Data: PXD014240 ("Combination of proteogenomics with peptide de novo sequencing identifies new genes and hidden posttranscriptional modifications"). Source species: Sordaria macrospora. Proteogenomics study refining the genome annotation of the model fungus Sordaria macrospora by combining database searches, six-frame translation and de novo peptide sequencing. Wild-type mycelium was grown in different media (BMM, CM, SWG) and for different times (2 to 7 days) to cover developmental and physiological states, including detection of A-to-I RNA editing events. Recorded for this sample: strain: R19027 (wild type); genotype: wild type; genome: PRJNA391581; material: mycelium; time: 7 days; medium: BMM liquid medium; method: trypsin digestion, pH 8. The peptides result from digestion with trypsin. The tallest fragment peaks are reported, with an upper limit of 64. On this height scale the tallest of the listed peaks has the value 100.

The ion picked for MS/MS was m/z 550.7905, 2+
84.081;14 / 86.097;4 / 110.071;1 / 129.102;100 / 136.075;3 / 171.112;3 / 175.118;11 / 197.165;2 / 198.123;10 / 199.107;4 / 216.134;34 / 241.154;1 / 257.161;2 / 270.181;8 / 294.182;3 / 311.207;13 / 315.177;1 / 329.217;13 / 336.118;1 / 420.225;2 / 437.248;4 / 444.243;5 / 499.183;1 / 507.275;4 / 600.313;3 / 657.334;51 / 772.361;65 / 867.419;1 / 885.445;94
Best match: SKLDGYYVR (confidence 99%)
Modifications: none
Theoretical neutral mass: 1099.5662 Da
Bonds covered: 7 of 8
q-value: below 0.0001
Protein's organism: Sordaria macrospora
Peak assignments:
84.08	immonium K-NH3
86.10	immonium L/I
136.08	immonium Y
175.12	y1
198.12	b2-H2O
199.11	b2-NH3
216.13	b2
257.16	y2-NH3
311.21	b3-H2O
329.22	b3
336.12	int(DGY)
420.23	y3-NH3
437.25	y3
444.24	b4
499.18	int(DGYY)
507.28	y8++
600.31	y4
657.33	y5
772.36	y6
885.45	y7